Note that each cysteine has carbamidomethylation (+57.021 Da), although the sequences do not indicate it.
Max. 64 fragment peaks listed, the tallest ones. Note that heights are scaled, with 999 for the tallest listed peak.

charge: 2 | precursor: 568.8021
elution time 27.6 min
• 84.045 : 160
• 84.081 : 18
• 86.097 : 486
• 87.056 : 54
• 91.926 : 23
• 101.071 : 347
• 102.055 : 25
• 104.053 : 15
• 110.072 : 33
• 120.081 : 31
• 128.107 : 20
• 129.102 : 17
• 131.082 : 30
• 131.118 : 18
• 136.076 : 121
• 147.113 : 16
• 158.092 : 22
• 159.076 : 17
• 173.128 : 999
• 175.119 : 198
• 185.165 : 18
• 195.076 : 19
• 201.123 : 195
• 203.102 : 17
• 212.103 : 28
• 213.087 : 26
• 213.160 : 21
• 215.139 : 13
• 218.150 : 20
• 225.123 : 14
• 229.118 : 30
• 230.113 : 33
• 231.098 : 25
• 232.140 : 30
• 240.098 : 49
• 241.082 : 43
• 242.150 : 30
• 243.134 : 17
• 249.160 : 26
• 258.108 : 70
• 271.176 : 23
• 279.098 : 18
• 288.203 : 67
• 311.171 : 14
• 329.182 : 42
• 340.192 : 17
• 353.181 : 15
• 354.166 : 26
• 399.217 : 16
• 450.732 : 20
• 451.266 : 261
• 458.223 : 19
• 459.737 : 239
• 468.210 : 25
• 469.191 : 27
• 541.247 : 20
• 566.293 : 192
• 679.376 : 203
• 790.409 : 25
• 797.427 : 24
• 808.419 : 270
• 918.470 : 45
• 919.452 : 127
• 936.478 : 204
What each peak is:
175.119: y1 +R
288.203: y2 +L
451.266: y3 +Y
566.293: y4 +D
679.376: y5 +L
340.192: y5 2+
808.419: y6 +E
936.478: y7 +Q
201.123: b2 +SL
329.182: b3 +Q
458.223: b4 +E
158.092: y1-NH3
271.176: y2-NH3
790.409: y6-H2O
918.470: y7-H2O
919.452: y7-NH3
459.737: y7-H2O 2+
311.171: b3-H2O
173.128: a2
215.139: internal EL-CO
225.123: internal EL-H2O
229.118: internal LD
230.113: internal QE-CO
240.098: internal QE-H2O
242.150: internal LQ
243.134: internal EL
258.108: internal QE
279.098: internal DY
84.045: imm. E-H2O
86.097: imm. L/I
101.071: imm. Q
102.055: imm. E
136.076: imm. Y
Possible sequences:
1. SLQELDYLR [99%]
Molecular formula: C50H81N13O17
Theoretical neutral mass: 1135.5873 Da
Explained intensity: 86%
Protein: Guanylate kinase (gmk, B5Y9P6)
Measured neutral mass: 1135.590 Da

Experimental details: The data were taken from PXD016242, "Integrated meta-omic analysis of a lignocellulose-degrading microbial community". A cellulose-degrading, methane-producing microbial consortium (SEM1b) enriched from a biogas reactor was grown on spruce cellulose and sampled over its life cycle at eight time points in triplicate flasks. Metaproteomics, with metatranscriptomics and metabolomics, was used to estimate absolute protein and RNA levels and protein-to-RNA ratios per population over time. Sample conditions: organism: SEM1b microbial consortium (Ruminiclostridium thermocellum, Coprothermobacter proteolyticus, Methanothermobacter thermautotrophicus and others); material: cells from culture; medium: spruce cellulose medium; time: 13 h. Protein digestion was performed with trypsin. Acquisition: HCD on Q Exactive.